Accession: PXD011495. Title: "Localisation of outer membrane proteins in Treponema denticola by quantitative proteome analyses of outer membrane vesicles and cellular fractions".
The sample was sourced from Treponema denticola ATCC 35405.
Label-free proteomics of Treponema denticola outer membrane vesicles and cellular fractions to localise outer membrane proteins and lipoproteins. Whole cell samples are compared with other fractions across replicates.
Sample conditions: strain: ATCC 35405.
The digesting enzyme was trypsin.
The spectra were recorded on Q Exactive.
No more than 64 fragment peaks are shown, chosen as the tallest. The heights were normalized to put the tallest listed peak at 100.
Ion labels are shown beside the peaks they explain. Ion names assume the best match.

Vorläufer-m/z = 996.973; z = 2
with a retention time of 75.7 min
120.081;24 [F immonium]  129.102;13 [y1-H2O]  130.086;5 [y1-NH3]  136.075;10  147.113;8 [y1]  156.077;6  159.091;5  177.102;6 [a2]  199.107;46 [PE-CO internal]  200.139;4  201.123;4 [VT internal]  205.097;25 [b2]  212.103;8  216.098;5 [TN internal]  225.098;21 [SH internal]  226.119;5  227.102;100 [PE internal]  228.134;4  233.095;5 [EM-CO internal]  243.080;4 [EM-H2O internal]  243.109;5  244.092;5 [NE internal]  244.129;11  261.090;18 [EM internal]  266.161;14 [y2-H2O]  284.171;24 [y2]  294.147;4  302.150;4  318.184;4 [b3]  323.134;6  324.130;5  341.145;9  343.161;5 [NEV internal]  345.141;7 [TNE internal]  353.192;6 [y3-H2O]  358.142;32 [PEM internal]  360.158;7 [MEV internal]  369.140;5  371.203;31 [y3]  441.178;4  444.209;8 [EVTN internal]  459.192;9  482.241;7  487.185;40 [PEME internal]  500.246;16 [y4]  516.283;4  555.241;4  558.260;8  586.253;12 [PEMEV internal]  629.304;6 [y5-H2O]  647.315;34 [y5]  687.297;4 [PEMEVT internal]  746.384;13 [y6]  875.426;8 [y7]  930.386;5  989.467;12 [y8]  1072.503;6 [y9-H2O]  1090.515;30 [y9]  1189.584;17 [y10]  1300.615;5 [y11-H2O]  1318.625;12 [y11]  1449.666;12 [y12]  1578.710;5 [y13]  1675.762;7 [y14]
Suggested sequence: FGLPEMEVTNEVFESHK
Confidence: high, 99%
Other possibilities: nothing close
PTMs: none
Theoretical neutral mass: 1991.9299 Da
Explained intensity: 83%
Protein match: Ornithine carbamoyltransferase, catabolic (arcB, Q73P70)
Location: 299-315
Organism: Treponema denticola
Precursor neutral mass: 1991.931 Da
Order not shown by the fragments: F1-G2